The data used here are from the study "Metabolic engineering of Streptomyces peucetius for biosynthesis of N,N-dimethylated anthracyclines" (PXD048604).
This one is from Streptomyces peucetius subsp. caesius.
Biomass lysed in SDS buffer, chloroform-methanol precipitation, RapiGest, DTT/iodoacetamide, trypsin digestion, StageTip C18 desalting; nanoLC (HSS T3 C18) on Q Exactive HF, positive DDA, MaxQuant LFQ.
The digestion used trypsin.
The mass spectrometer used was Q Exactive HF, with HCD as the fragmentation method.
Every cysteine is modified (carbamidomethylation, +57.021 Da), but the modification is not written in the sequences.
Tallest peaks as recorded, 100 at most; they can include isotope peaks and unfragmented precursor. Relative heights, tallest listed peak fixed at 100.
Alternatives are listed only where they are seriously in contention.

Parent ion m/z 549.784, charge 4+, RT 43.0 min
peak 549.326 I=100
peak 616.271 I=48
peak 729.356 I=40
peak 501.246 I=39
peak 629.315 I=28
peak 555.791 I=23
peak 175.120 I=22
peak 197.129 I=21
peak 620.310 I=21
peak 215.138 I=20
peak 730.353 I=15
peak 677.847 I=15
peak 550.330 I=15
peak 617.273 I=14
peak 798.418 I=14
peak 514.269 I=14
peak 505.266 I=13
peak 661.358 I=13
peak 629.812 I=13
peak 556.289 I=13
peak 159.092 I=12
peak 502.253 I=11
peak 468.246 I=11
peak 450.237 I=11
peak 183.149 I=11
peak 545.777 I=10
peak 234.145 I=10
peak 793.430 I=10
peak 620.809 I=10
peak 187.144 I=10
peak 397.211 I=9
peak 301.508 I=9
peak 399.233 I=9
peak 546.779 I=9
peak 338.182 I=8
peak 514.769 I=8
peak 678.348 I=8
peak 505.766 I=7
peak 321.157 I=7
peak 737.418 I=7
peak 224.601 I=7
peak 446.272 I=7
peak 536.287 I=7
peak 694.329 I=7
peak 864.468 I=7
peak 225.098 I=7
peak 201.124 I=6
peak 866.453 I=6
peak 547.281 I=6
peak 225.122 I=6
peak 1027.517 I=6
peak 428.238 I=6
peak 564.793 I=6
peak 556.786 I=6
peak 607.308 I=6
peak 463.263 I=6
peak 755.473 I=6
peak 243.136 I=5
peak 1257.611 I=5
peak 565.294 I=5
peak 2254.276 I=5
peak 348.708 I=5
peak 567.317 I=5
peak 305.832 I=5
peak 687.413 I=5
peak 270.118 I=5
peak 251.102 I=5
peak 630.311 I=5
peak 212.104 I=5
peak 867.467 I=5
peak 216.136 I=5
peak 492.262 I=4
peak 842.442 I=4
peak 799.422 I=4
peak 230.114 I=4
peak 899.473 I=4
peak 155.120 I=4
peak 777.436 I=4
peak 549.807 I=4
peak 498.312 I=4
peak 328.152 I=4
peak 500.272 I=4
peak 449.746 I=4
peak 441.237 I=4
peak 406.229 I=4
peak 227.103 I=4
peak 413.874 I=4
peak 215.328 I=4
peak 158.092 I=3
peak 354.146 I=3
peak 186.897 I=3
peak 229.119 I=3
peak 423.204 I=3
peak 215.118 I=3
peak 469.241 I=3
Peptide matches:
  RLEVYHTQTEPIIDYYR (prob. 0.99)
Monoisotopic mass: 2195.1011 Da; Intensity explained: 52%; Backbone bonds with an ion: 14 of 16; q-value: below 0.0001; Protein's organism: Streptomyces peucetius
Peak identities:
y(1)-NH3: 158.092
y(1): 175.120
internal-EV-CO: 201.124
internal-TQ-H2O: 212.104
internal-EP: 227.103
internal-EV: 229.119
internal-TQ: 230.114
y(2)-NH3: 321.157
internal-TEP: 328.152
y(2): 338.182
b(3): 399.233
b(7)-H2O^2+: 441.237
b(7)^2+: 450.237
b(4): 498.312
y(3): 501.246
y(3) M+1: 502.253
b(8)-H2O^2+: 505.266
b(8)-H2O^2+ M+1: 505.766
b(8)^2+: 514.269
b(8)^2+ M+1: 514.769
b(9)-H2O^2+: 555.791
b(9)-H2O^2+ M+1: 556.289
b(9)-H2O^2+ M+2: 556.786
b(9)^2+: 564.793
b(9)^2+ M+1: 565.294
y(4): 616.271
y(4) M+1: 617.273
b(15)^3+: 620.310
b(10)^2+: 629.315
b(10)^2+ M+1: 629.812
b(10)^2+ M+2: 630.311
b(5): 661.358
b(11)^2+: 677.847
b(11)^2+ M+1: 678.348
y(5): 729.356
y(5) M+1: 730.353
b(6): 798.418
b(6) M+1: 799.422
y(6): 842.442
b(7): 899.473
b(8): 1027.517
b(10): 1257.611
Apparently also in the isolation window: ELEWSHEGIVAYSK [z=3] - y(2) 234.145, b(2) 243.136, y(3) 397.211, y(4) 468.246, y(5) 567.317, y(7) 737.418